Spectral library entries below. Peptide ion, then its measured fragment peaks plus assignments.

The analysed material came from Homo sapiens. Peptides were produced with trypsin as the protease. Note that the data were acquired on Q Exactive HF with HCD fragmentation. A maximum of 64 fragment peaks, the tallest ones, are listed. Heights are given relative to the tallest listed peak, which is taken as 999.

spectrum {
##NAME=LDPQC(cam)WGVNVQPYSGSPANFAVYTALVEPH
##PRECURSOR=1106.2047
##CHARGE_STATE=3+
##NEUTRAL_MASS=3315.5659
m/z	abundance	annotation
233.128	136
235.118	325	y2-H2O
253.131	999	y2
279.135	229
283.141	185	internal-PAN
364.164	270	y3-H2O
382.174	316	y3
386.149	195	internal-PQC(cam)
481.248	214	y4
492.215	171	internal-PYSGS
523.254	185
555.282	140
572.233	121	internal-PQC(cam)W
594.325	199	y5
600.303	150
614.272	171	b5
636.324	119
665.362	192	y6
677.344	124
728.328	210
766.404	278	y7
774.352	124
775.361	126
800.344	273	b6
843.356	123
844.382	136
847.425	124
857.369	151	b7
921.407	150
929.478	517	y8
941.449	209
942.436	167
956.437	386	b8
970.496	147
975.459	124
992.462	143
995.494	297
996.464	127
1010.486	269	y19++
1028.532	371	y9
1048.527	134
1053.474	135
1069.474	198
1070.490	237	b9
1088.530	122
1091.521	149
1092.526	157
1097.580	192
1099.558	277	y10
1108.468	179
1141.587	122
1169.557	376	b10
1170.545	226
1246.619	142
1278.634	156
1280.622	208
1281.587	124
1297.616	423	b11
1299.601	137
1360.653	131
1379.737	194
1523.756	124
1528.753	343	y14
1539.877	186
}
Probability: 0.99